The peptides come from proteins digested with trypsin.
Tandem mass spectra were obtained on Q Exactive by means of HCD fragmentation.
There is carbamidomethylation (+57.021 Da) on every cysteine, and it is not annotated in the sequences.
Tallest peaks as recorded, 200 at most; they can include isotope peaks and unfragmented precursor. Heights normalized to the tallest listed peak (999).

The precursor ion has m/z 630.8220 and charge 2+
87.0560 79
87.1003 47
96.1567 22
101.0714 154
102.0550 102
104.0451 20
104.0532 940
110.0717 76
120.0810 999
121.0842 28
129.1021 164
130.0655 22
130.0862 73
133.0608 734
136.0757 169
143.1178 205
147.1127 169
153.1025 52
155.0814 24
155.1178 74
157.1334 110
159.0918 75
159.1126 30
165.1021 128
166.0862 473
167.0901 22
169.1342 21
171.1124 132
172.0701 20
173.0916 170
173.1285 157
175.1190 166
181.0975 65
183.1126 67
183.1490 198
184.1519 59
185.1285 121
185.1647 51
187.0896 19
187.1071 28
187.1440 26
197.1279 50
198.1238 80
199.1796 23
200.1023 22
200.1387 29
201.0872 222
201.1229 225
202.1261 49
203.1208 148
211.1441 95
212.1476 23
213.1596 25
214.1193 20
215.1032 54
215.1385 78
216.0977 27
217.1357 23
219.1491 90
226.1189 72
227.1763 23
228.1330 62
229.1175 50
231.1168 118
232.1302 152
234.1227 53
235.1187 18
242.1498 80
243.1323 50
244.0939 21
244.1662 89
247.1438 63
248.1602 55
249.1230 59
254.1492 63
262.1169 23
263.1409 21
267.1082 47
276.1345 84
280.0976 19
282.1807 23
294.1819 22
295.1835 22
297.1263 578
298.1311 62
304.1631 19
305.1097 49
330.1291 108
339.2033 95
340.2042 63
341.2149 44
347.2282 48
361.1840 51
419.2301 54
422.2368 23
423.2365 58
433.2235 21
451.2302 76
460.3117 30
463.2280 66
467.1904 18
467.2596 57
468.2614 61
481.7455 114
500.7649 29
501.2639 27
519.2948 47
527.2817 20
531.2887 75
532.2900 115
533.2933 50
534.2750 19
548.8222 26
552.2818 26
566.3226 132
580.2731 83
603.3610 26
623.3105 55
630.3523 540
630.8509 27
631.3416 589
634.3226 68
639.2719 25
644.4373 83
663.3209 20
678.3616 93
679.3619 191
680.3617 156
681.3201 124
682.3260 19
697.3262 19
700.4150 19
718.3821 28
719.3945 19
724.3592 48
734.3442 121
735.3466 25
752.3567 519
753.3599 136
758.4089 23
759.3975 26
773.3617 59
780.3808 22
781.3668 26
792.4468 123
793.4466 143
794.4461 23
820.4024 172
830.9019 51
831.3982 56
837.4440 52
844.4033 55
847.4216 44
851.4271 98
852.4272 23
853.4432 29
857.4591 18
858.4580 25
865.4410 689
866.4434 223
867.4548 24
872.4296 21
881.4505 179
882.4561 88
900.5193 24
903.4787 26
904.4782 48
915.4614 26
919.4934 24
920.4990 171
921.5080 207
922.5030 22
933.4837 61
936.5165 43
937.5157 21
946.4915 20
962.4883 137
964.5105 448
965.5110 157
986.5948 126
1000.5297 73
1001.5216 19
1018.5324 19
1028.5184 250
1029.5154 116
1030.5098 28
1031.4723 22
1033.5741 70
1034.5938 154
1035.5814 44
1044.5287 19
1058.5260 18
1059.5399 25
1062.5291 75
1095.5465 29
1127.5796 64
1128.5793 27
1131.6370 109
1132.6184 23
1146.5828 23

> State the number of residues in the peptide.
A total of 11 residues.

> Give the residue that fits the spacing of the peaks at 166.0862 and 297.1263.
Difference 131.0401, in line with methionine (M) (residue mass 131.0405).

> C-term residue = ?
Phenylalanine (F)

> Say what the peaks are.
E immonium = 102.0550; M immonium = 104.0532; H immonium = 110.0717; F immonium = 120.0810; F immonium 13C = 121.0842; a2 = 157.1334; y1 = 166.0862; y1 13C = 167.0901; b2 = 185.1285; y2 = 297.1263; y2 13C = 298.1311; a4 = 423.2365; b8(2+) = 433.2235; b4 = 451.2302; internal AEHE = 467.1904; a5 = 552.2818; b5 = 580.2731; b6 = 681.3201; b6 13C = 682.3260; a7 = 724.3592; b7-H2O = 734.3442; b7-H2O 13C = 735.3466; b7 = 752.3567; b7 13C = 753.3599; a8 = 837.4440; b8 = 865.4410; b8 13C = 866.4434; a9 = 936.5165; a9 13C = 937.5157; b9-H2O = 946.4915; b9 = 964.5105; b9 13C = 965.5110; b10 = 1095.5465

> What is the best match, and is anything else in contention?
IAEHETALVMF
Confidence: 0.99

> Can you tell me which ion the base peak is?
Peak at m/z 120.0810, assigned F immonium: the immonium ion of phenylalanine.